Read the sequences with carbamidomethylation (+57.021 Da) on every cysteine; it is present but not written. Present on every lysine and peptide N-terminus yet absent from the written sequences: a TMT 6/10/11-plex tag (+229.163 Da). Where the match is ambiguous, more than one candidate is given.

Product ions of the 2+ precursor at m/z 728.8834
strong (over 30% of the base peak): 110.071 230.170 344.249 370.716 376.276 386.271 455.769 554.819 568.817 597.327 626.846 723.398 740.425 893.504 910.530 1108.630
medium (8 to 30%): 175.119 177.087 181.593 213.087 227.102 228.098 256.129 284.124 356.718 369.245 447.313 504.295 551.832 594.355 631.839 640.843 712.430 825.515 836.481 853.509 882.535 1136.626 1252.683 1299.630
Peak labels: 177.087 is y2 +TG; 386.271 is b1 +R; 740.425 is b5; 853.509 is b6 +L; 910.530 is b7 +G; 455.769 is b7^2; 504.295 is b8^2 +P; 1136.626 is b9 +E; 568.817 is b9^2; 597.327 is b10^2 +G; 640.843 is b11^2 +S; 594.355 is b4-NH3; 723.398 is b5-NH3; 836.481 is b6-NH3; 893.504 is b7-NH3; 631.839 is b11-H2O^2; 712.430 is a5; 825.515 is a6; 882.535 is a7; 1108.630 is a9; 227.102 is int. PE; 284.124 is int. GPE; 230.170 is intact tag
Peptide: RPGAELGPEGSTG, probability 99%
Calculated mass: 1455.7521 Da | Precursor error: +0.1 ppm | Backbone bonds with an ion: 8 of 12 | Precursor neutral mass: 1455.752 Da | Termini: one end was not made by the enzyme

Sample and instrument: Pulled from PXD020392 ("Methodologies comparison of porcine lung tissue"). Source organism: Sus scrofa domesticus. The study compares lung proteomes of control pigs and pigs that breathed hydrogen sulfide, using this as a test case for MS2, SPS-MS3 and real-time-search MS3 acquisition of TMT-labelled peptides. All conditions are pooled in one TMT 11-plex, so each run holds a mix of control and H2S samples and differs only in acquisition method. The sample: material: lung tissue; tmt mix: control and hydrogen sulfide inhalation lung samples; fraction: fraction 4. The peptides result from digestion with trypsin. The mass spectrometer used was Orbitrap Fusion Lumos, with HCD as the fragmentation method.